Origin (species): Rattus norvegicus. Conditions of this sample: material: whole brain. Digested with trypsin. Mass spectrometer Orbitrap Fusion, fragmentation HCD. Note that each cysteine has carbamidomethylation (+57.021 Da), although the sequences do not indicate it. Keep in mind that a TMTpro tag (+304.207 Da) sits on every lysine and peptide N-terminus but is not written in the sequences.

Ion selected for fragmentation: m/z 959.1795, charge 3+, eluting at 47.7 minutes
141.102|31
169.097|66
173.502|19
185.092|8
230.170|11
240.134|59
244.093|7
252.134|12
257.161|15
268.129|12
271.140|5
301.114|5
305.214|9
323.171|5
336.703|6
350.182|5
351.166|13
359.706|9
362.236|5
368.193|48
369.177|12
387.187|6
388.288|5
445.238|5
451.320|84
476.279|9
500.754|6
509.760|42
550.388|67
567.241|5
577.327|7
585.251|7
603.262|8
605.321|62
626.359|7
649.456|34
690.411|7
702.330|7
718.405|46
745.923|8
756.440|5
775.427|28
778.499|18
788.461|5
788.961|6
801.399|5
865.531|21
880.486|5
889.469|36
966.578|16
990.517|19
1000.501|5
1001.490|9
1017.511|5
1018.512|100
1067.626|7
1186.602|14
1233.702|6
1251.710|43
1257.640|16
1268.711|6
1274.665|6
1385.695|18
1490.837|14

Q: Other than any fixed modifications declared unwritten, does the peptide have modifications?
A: None to report.

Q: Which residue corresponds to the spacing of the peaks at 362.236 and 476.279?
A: Subtraction gives 114.043, which matches the residue mass of asparagine (N) (114.043).

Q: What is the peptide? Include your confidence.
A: GNELGNEPAAQPAAPSTTSEVVK
ID confidence: near certain, 99%

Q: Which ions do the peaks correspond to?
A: internal PA-CO (141.10) | internal PA (169.10) | internal PS (185.09) | internal PAA (240.13) | internal NE (244.09) | internal AAQ (271.14) | internal GNE (301.11) | cleaved tag (305.21) | b1 (362.24) | internal PAAQ (368.19) | internal EPAA (369.18) | internal PSTT (387.19) | y1 (451.32) | b2 (476.28) | y2 (550.39) | a3 (577.33) | internal PSTTSE (603.26) | b3 (605.32) | y9++ (626.36) | y3 (649.46) | a4 (690.41) | b4 (718.41) | y12++ (745.92) | b5 (775.43) | y4 (778.50) | y5 (865.53) | b6 (889.47) | y6 (966.58) | a7 (990.52) | b7-H2O (1000.50) | b7-NH3 (1001.49) | b7 (1018.51) | y7 (1067.63) | b9 (1186.60) | y9-H2O (1233.70) | y9 (1251.71) | b10 (1257.64) | b11 (1385.70) | y12 (1490.84)

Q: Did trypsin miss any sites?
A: It has none.

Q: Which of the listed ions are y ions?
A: y1, y2, y3, y4, y5, y6, y7, y9 and y12.

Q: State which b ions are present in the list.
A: b1, b2, b3, b4, b5, b6, b7, b9, b10 and b11.